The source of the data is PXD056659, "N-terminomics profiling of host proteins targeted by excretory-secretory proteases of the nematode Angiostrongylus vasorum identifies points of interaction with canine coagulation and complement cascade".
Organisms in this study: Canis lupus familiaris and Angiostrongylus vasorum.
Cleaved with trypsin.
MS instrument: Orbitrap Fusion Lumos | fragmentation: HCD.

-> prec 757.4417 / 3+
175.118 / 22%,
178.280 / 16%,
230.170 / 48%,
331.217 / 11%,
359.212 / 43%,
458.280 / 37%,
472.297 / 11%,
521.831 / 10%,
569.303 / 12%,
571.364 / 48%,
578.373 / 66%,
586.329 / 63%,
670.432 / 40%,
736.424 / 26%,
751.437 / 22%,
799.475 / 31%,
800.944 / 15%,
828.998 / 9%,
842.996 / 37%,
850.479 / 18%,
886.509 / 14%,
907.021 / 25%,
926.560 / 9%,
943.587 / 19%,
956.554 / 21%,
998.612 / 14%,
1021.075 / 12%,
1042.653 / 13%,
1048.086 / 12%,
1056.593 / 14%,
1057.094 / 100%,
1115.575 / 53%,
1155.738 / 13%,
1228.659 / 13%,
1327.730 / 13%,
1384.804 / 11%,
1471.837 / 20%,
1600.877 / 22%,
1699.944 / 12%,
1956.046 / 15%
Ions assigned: 578.37 y9++; 586.33 y6; 1115.58 b8; 571.36 b2; 230.17 tag ion; 670.43 b3; 843.00 b11++; 458.28 b1; 799.48 b4; 736.42 y13++; 907.02 y16++; 751.44 precursor-H2O+++; 1600.88 y14; 175.12 y1; 1471.84 y13; 943.59 y7; 850.48 y15++; 800.94 y14++; 886.51 b5; 1228.66 b9; 1042.65 y8; 1327.73 b10; 1155.74 y9; 569.30 y6-NH3; 1699.94 y15; 472.30 y7++; 1384.80 y12; 521.83 y8++; 926.56 y7-NH3
Candidate: [+229.1629]-K[+100.0160]LVESGGDLVK[+229.1629]PGGSLR
Match confidence: 0.45
Alternatives: [+229.1629]-K[+100.0160]LVESGGDLVK[+229.1629]PGGSIR, 0.45
The sequence fits with Ile and with Leu.
Precursor neutral mass: 2269.303 Da